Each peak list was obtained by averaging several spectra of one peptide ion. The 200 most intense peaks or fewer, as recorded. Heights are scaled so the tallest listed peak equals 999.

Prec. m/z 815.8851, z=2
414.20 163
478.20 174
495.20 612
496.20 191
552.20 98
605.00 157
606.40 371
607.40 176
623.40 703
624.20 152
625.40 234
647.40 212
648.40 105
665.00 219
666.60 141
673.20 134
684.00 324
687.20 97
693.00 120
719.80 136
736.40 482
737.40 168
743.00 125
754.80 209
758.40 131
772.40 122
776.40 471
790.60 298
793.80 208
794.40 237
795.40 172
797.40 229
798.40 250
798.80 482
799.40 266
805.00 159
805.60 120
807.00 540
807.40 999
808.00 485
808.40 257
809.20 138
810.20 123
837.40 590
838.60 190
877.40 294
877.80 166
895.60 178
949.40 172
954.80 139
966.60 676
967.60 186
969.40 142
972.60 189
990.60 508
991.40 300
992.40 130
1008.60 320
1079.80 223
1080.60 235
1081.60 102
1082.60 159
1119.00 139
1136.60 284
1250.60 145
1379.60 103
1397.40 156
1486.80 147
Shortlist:
- TYEASLETIQNM[+15.9949]SK 99%
PTMs: oxidation on M12
Molecular formula: C68H111N17O27S
Share of listed intensity explained: 49%
Cleavages seen: 8 of 13
Protein's organism: Danio rerio
Peak annotations: 478.20 [y4-NH3]; 495.20 [y4]; 496.20 [y4 13C]; 552.20 [b5]; 623.40 [y5]; 647.40 [b6-H2O]; 648.40 [b6-H2O 13C]; 684.00 [y12^2+]; 736.40 [y6]; 737.40 [y6 13C]; 776.40 [b7-H2O]; 794.40 [b7]; 807.00 [precursor-H2O^2+]; 837.40 [y7]; 838.60 [y7 13C]; 877.40 [b8-H2O]; 895.60 [b8]; 966.60 [y8]; 967.60 [y8 13C]; 990.60 [b9-H2O]; 991.40 [b9-H2O 13C]; 1008.60 [b9]; 1079.80 [y9]; 1136.60 [b10]; 1250.60 [b11]; 1379.60 [b12-H2O]

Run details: Sample organism: Danio rerio. MS2 fragmentation method: CID. Fragment tolerance: 0.5 m/z.